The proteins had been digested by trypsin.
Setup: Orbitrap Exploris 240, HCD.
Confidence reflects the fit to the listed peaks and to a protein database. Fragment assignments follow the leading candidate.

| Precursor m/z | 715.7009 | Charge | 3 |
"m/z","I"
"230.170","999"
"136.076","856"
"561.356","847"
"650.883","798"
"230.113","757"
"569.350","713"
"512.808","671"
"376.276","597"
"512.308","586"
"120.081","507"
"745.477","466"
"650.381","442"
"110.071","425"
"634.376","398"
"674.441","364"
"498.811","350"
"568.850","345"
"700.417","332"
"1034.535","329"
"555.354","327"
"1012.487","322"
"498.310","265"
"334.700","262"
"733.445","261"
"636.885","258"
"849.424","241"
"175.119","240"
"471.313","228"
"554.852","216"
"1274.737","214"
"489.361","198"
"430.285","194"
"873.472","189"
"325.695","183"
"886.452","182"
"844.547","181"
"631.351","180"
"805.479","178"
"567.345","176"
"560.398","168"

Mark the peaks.
y1+ +R (175.119); y6+ (631.351); y8+ +SM (849.424); y9+ +Y (1012.487); b2+ +(tmt)-LQ (471.313); b3+ +Y (634.376); b4+ +V (733.445); b7+ +EDG (1034.535); Y immonium (136.076); cleaved tag (230.170)

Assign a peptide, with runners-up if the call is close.
#1 (tmt)-LQYVEDGVYSMQVASAR (0.99)
Further peaks fit a co-eluting peptide: (tmt)-K(tmt)LYC(cam)IYVAIGQK(tmt) (3+, m/z 715.10): y1+ (376.276); y3+ (561.356); y4+ (674.441); y5+ (745.477); y6+ (844.547)